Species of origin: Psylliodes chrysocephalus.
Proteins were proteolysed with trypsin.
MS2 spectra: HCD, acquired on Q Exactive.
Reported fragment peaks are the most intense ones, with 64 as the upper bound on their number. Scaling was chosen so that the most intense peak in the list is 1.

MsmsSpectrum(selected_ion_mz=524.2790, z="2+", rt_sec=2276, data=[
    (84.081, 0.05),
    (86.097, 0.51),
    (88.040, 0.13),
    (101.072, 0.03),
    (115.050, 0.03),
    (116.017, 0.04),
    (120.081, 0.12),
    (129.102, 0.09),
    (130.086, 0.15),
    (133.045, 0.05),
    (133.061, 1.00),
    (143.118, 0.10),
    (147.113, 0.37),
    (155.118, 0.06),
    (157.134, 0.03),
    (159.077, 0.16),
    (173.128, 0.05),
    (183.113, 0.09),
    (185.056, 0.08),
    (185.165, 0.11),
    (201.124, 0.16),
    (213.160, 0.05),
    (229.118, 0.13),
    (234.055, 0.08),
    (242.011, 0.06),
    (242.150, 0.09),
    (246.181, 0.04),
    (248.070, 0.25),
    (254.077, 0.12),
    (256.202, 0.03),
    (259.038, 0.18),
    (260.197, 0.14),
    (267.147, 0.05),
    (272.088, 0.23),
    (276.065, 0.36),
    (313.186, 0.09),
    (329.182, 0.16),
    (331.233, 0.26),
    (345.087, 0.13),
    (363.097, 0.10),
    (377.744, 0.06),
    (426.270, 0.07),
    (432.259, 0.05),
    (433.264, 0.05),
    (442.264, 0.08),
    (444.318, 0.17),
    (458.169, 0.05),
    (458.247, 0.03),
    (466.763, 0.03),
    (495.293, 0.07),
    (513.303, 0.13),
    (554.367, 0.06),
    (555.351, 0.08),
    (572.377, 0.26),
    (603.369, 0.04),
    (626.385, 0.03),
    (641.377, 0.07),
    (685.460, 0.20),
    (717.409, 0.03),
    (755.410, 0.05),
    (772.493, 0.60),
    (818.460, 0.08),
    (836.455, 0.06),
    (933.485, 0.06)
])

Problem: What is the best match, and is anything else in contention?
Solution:
* DC(+57.02)SIQIAIK | almost certain, 99%

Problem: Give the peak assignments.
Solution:
m/z 84.08: Imm-K-NH3
m/z 86.10: Imm-L/I
m/z 88.04: a1
m/z 101.07: Imm-Q
m/z 129.10: y1-H2O
m/z 130.09: y1-NH3
m/z 133.05: Imm-C(cam)
m/z 147.11: y1
m/z 173.13: internal-SI-CO
m/z 183.11: internal-SI-H2O
m/z 201.12: internal-SI
m/z 242.15: internal-IQ
m/z 248.07: a2
m/z 260.20: y2
m/z 276.07: b2
m/z 313.19: internal-QIA
m/z 329.18: internal-SIQ
m/z 331.23: y3
m/z 345.09: b3-H2O
m/z 363.10: b3
m/z 377.74: y7-H2O^2
m/z 426.27: internal-IQIA
m/z 442.26: internal-SIQI
m/z 444.32: y4
m/z 458.17: b4-H2O
m/z 466.76: y8^2
m/z 555.35: y5-NH3
m/z 572.38: y5
m/z 685.46: y6
m/z 772.49: y7

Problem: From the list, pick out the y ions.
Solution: y1, y2, y3, y4, y5, y6, y7 and y8.